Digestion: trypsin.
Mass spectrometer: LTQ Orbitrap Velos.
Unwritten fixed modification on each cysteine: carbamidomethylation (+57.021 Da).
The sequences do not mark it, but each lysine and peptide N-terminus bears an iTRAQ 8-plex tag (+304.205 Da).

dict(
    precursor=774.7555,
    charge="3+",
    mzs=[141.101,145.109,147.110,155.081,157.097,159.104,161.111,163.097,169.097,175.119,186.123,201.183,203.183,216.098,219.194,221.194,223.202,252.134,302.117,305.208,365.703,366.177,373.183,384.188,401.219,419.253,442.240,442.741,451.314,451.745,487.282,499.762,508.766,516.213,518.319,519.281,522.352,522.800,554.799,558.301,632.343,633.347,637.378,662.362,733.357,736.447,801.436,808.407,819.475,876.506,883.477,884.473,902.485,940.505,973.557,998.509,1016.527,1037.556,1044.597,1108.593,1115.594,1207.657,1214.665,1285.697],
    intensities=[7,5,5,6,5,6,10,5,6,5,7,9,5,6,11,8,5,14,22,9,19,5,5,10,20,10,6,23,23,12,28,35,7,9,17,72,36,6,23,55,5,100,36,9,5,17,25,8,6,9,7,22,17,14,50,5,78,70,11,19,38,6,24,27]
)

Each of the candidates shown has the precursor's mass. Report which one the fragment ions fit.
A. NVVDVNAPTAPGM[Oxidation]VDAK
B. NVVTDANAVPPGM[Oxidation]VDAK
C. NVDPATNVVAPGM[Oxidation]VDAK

Result: C, NVDPATNVVAPGM[Oxidation]VDAK. Matched b and y ion counts: 15 for A, 12 for B and 21 for C.

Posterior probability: 0.99
Assigned peaks: 141.10 -> internal PA-CO | 155.08 -> internal PG | 169.10 -> internal PA | 216.10 -> internal TN | 302.12 -> internal PGM[Oxidation] | 305.21 -> cleaved tag | 384.19 -> internal PATN | 419.25 -> b1 | 442.24 -> y5++ | 451.31 -> y1 | 487.28 -> y7-CH4SO++ | 516.21 -> internal PGM[Oxidation]VD | 518.32 -> b2 | 519.28 -> y7++ | 522.35 -> y2 | 522.80 -> y8-CH4SO++ | 554.80 -> y8++ | 633.35 -> b3 | 637.38 -> y3 | 736.45 -> y4 | 801.44 -> b5 | 876.51 -> y6-CH4SO | 883.48 -> y5 | 884.47 -> b6-H2O | 902.49 -> b6 | 940.51 -> y6 | 973.56 -> y7-CH4SO | 998.51 -> b7-H2O | 1016.53 -> b7 | 1037.56 -> y7 | 1044.60 -> y8-CH4SO | 1108.59 -> y8 | 1115.59 -> b8 | 1207.66 -> y9 | 1214.67 -> b9 | 1285.70 -> b10